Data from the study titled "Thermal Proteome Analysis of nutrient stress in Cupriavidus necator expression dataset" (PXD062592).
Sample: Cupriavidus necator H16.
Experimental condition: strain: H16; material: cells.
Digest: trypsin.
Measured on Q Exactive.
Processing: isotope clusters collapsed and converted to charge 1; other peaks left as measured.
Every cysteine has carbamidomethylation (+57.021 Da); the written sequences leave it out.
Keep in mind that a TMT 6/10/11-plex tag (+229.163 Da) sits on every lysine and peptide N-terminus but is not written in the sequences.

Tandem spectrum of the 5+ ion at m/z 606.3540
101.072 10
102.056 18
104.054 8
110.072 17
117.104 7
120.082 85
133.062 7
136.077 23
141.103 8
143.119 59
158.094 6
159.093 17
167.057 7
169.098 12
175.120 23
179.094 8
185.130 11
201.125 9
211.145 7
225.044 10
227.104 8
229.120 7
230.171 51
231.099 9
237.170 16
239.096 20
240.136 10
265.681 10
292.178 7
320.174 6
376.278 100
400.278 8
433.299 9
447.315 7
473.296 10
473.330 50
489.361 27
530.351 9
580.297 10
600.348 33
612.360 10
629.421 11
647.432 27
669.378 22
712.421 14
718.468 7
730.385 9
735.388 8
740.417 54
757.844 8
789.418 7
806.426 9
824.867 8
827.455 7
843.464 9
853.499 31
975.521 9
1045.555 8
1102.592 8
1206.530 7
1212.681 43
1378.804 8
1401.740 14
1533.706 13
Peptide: LGPDGALVAFDKDPAAIAEAGTIK 90%
Modifications: only the fixed ones | Chemical formula: C129[13C]12H230N29[15N]3O40 | Calculated monoisotopic mass: 3026.7261 Da | Error: +2.5 ppm | Explained intensity: 44% | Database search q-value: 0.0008 | Species: Cupriavidus necator
Peak annotations: {"376.28": "y(1)+", "120.08": "imm(F)", "740.42": "b(6)+", "230.17": "whole tag", "853.50": "b(7)+", "489.36": "y(2)+", "647.43": "y(4)+", "669.38": "b(5)+", "102.06": "imm(E)", "712.42": "a(6)+", "629.42": "y(4)-H2O+", "612.36": "b(4)+", "240.14": "int(PAA)", "735.39": "int(FDKD)", "400.28": "b(2)+", "718.47": "y(5)+"}